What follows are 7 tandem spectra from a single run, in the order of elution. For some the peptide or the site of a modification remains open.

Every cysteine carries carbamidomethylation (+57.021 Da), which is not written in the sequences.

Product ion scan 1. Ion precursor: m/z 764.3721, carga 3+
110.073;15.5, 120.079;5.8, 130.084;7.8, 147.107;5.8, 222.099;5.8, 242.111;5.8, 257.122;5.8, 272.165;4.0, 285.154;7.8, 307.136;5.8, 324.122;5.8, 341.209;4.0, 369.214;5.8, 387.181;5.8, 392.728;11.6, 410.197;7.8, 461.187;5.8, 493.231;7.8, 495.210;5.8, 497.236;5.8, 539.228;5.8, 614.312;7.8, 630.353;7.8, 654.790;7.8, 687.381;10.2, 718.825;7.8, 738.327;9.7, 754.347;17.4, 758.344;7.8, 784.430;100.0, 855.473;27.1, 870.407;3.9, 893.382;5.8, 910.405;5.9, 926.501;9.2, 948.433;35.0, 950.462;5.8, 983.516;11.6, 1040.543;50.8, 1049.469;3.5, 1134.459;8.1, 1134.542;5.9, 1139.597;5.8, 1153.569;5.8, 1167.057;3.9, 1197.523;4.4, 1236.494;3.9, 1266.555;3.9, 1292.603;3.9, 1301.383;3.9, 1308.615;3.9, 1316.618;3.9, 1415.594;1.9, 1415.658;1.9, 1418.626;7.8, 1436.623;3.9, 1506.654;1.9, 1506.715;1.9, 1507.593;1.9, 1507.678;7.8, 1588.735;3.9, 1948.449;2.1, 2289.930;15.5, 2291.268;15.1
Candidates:
- KTSPGSS[Phospho]PASATVGGAAPGGLDAVR, 40%
- KTS[Phospho]PGSSPASATVGGAAPGGLDAVR, 25%
- KTSPGS[Phospho]SPASATVGGAAPGGLDAVR, 15%
- KT[Phospho]SPGSSPASATVGGAAPGGLDAVR, 5%
- none of these, 15%
The site of the modification is ambiguous.
Fragment matches for the first candidate: int(SPG) = 242.111 | int(GGAA) = 257.122 | int(VGGA) = 285.154 | y6 = 630.353 | b14 2+ = 654.790 | y7 = 687.381 | b16 2+ = 718.825 | b17 2+ = 754.347 | y8 = 784.430 | y9 = 855.473 | b9 = 893.382 | y10 = 926.501 | y11 = 983.516 | y12 = 1040.543 | y13 = 1139.597 | b13-H3PO4 = 1153.569 | b16-H2O = 1418.626 | b16 = 1436.623 | b17 = 1507.678

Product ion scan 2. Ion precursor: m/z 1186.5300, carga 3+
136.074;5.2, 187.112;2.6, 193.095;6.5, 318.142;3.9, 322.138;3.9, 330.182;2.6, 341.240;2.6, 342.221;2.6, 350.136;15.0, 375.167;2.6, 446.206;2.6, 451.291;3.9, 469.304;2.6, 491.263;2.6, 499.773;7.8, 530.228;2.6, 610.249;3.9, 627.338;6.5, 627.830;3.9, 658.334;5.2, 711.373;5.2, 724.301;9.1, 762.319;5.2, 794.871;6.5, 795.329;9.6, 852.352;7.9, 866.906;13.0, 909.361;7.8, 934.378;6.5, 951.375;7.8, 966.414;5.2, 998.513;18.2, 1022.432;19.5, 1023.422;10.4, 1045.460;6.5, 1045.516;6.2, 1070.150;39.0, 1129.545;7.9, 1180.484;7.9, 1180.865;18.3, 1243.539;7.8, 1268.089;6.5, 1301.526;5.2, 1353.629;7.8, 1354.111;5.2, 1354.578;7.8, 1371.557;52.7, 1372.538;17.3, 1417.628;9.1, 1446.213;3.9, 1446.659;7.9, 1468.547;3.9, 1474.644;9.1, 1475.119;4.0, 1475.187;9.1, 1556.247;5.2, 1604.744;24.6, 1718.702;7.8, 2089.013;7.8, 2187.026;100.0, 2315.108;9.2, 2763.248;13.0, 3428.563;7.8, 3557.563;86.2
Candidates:
- [Acetyl]-SGYPYGGAGGGGGYGAPPPY[Phospho]GSSPAPSAPPYGDKPPK, 70%
- [Acetyl]-SGYPYGGAGGGGGYGAPPPYGSSPAPSAPPY[Phospho]GDKPPK, 10%
- [Acetyl]-SGYPYGGAGGGGGYGAPPPYGSS[Phospho]PAPSAPPYGDKPPK, 10%
The site of the modification is ambiguous.
Fragment matches for the first candidate: immonium Y = 136.074 | a3 = 322.138 | b3 = 350.136 | int(PYGG) = 375.167 | int(PYGGA) = 446.206 | y4 = 469.304 | y9-NH3 2+ = 491.263 | y9 2+ = 499.773 | int(PPYGD) = 530.228 | b5 = 610.249 | y12 2+ = 627.338 | y14 2+ = 711.373 | b7 = 724.301 | b8 = 795.329 | b9 = 852.352 | b10 = 909.361 | b11 = 966.414 | y9 = 998.513 | b12 = 1023.422 | y34 3+ = 1070.150 | y22 2+ = 1129.545 | precursor-NH3 3+ = 1180.865 | y25 2+ = 1268.089 | y28 2+ = 1353.629 | b16 = 1371.557 | y30 2+ = 1417.628 | y32 2+ = 1474.644 | y34 2+ = 1604.744 | y21 = 2187.026 | y23 = 2315.108 | y29 = 2763.248 | y36 = 3428.563 | precursor = 3557.563

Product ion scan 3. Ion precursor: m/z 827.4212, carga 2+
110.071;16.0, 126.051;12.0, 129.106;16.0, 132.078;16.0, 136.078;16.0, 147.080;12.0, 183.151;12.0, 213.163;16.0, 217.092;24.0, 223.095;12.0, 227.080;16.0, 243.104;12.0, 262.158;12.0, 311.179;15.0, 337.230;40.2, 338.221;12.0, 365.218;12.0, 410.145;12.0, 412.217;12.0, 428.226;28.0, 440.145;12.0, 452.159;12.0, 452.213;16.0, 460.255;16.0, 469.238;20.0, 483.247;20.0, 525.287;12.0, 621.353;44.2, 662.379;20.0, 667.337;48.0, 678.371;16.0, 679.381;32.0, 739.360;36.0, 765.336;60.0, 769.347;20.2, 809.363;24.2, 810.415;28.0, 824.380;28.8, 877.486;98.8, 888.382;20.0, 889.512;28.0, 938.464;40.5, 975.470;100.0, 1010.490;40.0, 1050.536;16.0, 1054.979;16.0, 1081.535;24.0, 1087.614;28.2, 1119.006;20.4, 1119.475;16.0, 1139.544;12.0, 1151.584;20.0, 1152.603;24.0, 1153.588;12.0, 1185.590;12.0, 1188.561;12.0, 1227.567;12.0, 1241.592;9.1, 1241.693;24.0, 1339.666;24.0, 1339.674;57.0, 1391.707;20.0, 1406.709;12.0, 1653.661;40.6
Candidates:
- SLNPGPIPIPAAPS[Phospho]SR, 55%
- SLNPGPIPIPAAPSS[Phospho]R, 30%
The site of the modification is ambiguous.
Fragment matches for the first candidate: int(PGPI) = 365.218 | b4 = 412.217 | y4-H3PO4 = 428.226 | b5-NH3 = 452.213 | b5 = 469.238 | y13-H3PO4 2+ = 621.353 | y14-H3PO4 2+ = 678.371 | b7 = 679.381 | y7 = 765.336 | y9-H3PO4 = 877.486 | b9 = 889.512 | y9 = 975.470 | y11-H3PO4 = 1087.614 | y11 = 1185.590 | y13-H3PO4 = 1241.693 | y13 = 1339.674

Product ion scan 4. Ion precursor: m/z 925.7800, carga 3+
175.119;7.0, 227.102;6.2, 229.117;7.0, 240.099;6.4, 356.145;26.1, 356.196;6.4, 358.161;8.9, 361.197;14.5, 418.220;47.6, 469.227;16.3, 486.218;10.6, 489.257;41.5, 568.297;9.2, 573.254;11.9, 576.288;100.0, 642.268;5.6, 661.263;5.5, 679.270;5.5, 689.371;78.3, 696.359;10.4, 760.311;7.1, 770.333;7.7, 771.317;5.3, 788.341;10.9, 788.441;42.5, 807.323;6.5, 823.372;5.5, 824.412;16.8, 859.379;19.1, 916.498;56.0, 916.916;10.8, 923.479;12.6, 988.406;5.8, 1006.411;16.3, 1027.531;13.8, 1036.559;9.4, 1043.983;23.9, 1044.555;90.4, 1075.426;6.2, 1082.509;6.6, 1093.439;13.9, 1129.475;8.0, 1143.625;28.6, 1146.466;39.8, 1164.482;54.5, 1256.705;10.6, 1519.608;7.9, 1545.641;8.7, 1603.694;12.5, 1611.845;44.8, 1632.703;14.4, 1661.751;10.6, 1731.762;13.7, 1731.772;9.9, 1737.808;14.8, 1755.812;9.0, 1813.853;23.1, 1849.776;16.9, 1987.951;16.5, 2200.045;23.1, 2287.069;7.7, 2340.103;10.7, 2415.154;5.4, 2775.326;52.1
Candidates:
- DLEQSSQAM[Oxidation]SAPEELVQQVLSAGWR, 99%
Share of listed intensity explained: 79%; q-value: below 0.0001
Fragment matches: y1 = 175.119 | int(PE) = 227.102 | b2 = 229.117 | int(PEE) = 356.145 | b3 = 358.161 | y2 = 361.197 | y3 = 418.220 | int(PEEL) = 469.227 | b4 = 486.218 | y4 = 489.257 | int(PEELV) = 568.297 | b5 = 573.254 | y5 = 576.288 | b6-H2O = 642.268 | y6 = 689.371 | int(PEELVQ) = 696.359 | b7-H2O = 770.333 | b7-NH3 = 771.317 | b7 = 788.341 | y7 = 788.441 | b8 = 859.379 | y8 = 916.498 | b9-H2O = 988.406 | b9 = 1006.411 | y9-NH3 = 1027.531 | y9 = 1044.555 | b10-H2O = 1075.426 | b10 = 1093.439 | y10 = 1143.625 | b11-H2O = 1146.466 | b11 = 1164.482 | y11 = 1256.705 | b14 = 1519.608 | y14 = 1611.845 | b15 = 1632.703 | b16 = 1731.772 | b20 = 2200.045 | b21 = 2287.069 | b22-H2O = 2340.103 | precursor = 2775.326

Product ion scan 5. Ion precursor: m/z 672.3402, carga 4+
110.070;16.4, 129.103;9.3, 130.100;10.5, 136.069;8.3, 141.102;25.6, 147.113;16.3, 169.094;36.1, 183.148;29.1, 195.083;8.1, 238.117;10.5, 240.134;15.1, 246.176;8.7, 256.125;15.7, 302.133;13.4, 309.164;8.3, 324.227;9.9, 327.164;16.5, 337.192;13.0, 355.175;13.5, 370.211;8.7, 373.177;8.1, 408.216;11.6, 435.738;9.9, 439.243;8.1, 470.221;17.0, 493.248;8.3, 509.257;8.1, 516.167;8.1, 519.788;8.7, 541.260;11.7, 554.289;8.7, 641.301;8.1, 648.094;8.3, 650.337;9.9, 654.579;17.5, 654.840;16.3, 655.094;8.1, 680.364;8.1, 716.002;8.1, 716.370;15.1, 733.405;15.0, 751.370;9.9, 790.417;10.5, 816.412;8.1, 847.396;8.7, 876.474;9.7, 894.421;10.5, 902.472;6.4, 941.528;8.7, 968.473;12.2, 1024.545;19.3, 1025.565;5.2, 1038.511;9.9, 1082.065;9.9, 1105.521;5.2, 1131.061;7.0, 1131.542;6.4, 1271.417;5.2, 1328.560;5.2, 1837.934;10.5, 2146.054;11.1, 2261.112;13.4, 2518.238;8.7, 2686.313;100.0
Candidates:
- APASVDPILENAFRS[Phospho]PAHGESTLVK, 90%
Share of listed intensity explained: 59%; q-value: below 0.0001
Fragment matches: immonium H = 110.070 | y1-H2O = 129.103 | a2 = 141.102 | y1 = 147.113 | b2 = 169.094 | b3 = 240.134 | y2 = 246.176 | int(SVD) = 302.133 | int(PIL) = 324.227 | b4 = 327.164 | y8 2+ = 435.738 | int(PASVD) = 470.221 | y10 2+ = 519.788 | b6 = 541.260 | y11-H3PO4 2+ = 554.289 | y24 4+ = 654.579 | y7-NH3 = 716.370 | y7 = 733.405 | y22 3+ = 816.412 | y15 2+ = 847.396 | y17 2+ = 968.473 | y19-H3PO4 2+ = 1024.545 | y20-H3PO4 2+ = 1082.065 | b21-NH3 2+ = 1105.521 | y20 2+ = 1131.061 | y17-H3PO4 = 1837.934 | y19 = 2146.054 | y20 = 2261.112 | y23 = 2518.238 | precursor = 2686.313

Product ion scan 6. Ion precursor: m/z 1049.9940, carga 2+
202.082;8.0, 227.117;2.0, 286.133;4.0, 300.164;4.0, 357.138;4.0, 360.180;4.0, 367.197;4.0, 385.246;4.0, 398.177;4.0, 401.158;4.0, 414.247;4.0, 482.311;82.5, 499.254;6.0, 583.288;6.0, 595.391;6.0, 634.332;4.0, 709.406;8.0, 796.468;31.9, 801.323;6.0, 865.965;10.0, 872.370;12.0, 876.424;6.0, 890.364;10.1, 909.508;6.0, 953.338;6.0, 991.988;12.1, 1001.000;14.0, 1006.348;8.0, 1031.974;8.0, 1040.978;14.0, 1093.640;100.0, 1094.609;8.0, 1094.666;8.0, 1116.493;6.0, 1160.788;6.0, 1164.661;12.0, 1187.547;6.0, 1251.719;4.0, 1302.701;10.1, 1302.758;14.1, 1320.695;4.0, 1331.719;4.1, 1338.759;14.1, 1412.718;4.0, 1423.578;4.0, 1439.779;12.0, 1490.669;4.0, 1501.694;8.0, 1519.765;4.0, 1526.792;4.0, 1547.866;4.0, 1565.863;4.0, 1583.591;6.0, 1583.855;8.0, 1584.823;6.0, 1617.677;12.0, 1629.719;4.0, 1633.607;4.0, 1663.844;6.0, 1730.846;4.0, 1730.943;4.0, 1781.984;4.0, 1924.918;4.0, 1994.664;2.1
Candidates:
- NSS[Phospho]FGSTSSAPSLSNLPPIR, 90%
- NS[Phospho]SFGSTSSAPSLSNLPPIR, 5%
The site of the modification is ambiguous.
Share of listed intensity explained: 57%; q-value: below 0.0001
Fragment matches for the first candidate: b2 = 202.082 | y4 = 482.311 | int(PSLSN) = 499.254 | y5 = 595.391 | y7 = 796.468 | y17 2+ = 865.965 | precursor-H3PO4 2+ = 1001.000 | b10 = 1006.348 | precursor-H2O 2+ = 1040.978 | y10 = 1093.640 | y11 = 1164.661 | y12 = 1251.719 | y13 = 1338.759 | y14 = 1439.779 | y15 = 1526.792 | y16 = 1583.855 | b16 = 1617.677

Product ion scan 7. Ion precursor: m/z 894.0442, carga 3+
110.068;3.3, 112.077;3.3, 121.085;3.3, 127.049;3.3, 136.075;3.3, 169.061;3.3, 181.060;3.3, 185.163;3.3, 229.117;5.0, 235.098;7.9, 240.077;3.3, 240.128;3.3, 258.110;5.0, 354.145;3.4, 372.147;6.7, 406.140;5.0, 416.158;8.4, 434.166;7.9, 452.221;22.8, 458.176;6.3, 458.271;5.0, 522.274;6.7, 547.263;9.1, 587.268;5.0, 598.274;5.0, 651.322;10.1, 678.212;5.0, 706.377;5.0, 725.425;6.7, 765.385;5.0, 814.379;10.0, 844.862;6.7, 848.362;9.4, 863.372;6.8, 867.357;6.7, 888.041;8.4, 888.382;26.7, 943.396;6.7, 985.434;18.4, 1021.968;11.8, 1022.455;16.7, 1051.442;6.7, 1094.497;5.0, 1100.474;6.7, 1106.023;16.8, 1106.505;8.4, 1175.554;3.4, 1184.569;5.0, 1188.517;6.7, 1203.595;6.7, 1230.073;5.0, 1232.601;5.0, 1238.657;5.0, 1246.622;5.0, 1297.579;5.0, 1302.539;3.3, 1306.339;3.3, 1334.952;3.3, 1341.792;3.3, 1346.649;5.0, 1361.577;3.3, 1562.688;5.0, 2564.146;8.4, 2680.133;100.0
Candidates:
- QSSS[Phospho]PAGFLNHLNM[Oxidation]DNGYESM[Oxidation]LR, 60%
- QS[Phospho]SSPAGFLNHLNM[Oxidation]DNGYESM[Oxidation]LR, 15%
- QSS[Phospho]SPAGFLNHLNM[Oxidation]DNGYESM[Oxidation]LR, 15%
The site of the modification is ambiguous.
Fragment matches for the first candidate: immonium Y = 136.075 | b4-H3PO4 = 372.147 | y4-CH4SO = 458.271 | y4 = 522.274 | y5 = 651.322 | b7-NH3 = 678.212 | y6 = 814.379 | b15 2+ = 848.362 | y14 2+ = 863.372 | precursor-H2O 3+ = 888.041 | precursor-NH3 3+ = 888.382 | y8 = 985.434 | y17 2+ = 1021.968 | b10-H2O = 1051.442 | y9 = 1100.474 | y19 2+ = 1106.023 | b12-NH3 = 1302.539 | y11 = 1361.577 | precursor = 2680.133

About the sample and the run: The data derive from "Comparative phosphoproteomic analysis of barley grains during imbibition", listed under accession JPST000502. Embryos from imbibed half-grains were extracted in 8 M urea, digested with Lys-C and trypsin, and SDB-XC desalted. Phosphopeptides were enriched by HAMMOC titania tips and analysed by LC-MS/MS on a TripleTOF 5600. Recorded for this sample: organism: Hordeum vulgare; strain: Golden Promise; material: embryo; extract: phosphopeptide enrichment (HAMMOC, titania). The digesting enzyme was trypsin. Instrument = TripleTOF 5600.